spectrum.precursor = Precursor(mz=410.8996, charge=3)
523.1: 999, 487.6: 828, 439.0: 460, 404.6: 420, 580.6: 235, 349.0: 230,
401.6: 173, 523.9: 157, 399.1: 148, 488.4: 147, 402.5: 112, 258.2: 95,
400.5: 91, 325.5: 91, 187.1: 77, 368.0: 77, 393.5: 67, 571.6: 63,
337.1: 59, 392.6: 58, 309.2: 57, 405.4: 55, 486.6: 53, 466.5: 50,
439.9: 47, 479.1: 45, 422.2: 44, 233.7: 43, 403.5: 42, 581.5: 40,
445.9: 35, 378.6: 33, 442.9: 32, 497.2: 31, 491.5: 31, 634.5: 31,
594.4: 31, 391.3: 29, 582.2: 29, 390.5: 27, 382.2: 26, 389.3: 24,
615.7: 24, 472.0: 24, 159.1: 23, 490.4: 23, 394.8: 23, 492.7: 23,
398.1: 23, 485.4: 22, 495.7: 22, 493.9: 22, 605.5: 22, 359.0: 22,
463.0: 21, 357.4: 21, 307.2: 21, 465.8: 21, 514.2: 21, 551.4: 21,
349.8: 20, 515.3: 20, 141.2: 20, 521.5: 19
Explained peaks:
| m/z | ion |
|---|---|
| 439.0 | y9 2+ |
| 487.6 | y10 2+ +P |
| 325.5 | y10 3+ |
| 523.1 | y11 2+ +A |
| 349.0 | y11 3+ |
| 580.6 | y12 2+ +D |
| 187.1 | b2 +AD |
| 258.2 | b3 +A |
| 497.2 | b6 +PAA |
| 594.4 | b7 +P |
| 401.6 | b9-H2O 2+ or b9-NH3 2+ |
Proposed peptide: ADAPAAPPKPAPK (95%)
Elemental formula: C56H91N15O16; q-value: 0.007; Residues whose order the peaks leave open: P8-K13

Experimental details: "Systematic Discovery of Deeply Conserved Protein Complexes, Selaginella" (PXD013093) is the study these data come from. The biological material was derived from Selaginella moellendorffii. The sample: run type: fraction series; material: green tissue; extract: native protein extract, size exclusion chromatography; fraction: SEC fraction 05. The digesting enzyme was trypsin. MS instrument: Orbitrap Fusion Lumos. Low-resolution MS/MS; allow 0.5 m/z on fragment masses.